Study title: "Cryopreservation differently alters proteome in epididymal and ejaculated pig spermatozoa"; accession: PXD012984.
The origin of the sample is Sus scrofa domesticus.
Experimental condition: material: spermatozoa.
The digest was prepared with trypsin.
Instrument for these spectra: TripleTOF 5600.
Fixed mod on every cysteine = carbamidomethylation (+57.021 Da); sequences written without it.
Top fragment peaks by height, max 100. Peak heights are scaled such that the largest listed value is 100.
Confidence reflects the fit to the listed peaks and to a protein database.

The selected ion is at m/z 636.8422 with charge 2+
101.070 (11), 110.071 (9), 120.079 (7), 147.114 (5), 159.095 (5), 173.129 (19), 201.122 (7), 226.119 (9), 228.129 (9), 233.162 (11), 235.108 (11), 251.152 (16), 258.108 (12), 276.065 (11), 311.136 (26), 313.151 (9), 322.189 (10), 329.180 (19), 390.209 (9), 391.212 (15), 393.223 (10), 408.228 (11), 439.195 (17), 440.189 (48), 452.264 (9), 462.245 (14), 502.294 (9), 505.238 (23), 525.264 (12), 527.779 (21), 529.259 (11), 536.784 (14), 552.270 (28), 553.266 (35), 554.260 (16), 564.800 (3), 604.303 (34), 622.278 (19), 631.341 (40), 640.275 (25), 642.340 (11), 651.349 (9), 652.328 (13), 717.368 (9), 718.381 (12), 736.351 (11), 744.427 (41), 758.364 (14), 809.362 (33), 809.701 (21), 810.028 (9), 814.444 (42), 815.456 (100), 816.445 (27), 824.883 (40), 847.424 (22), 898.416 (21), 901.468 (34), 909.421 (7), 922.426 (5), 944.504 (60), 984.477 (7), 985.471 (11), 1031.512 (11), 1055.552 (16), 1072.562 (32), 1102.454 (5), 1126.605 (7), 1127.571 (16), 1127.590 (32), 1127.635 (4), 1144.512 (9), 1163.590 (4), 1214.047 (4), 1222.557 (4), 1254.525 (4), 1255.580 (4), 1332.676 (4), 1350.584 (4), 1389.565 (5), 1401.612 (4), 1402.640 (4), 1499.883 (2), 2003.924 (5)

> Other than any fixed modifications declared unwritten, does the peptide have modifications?
No reportable modification.

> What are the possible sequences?
SLQEALENQLK (confident, 99%)

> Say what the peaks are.
y1 147.114, y4 502.294, y5 631.341, y6 744.427, y7 815.456, y7^2+ 408.228, y8 944.504, y9 1072.562, y9^2+ 536.784, b2 201.122, b3 329.180, b5 529.259, b6 642.340, y9-NH3 1055.552, y9-H2O^2+ 527.779, a2 173.129, Q immonium 101.070

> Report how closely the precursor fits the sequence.
Using the theoretical m/z of 636.8433, one obtains an error of -1.8 ppm.

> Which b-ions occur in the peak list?
b2, b3, b5 and b6.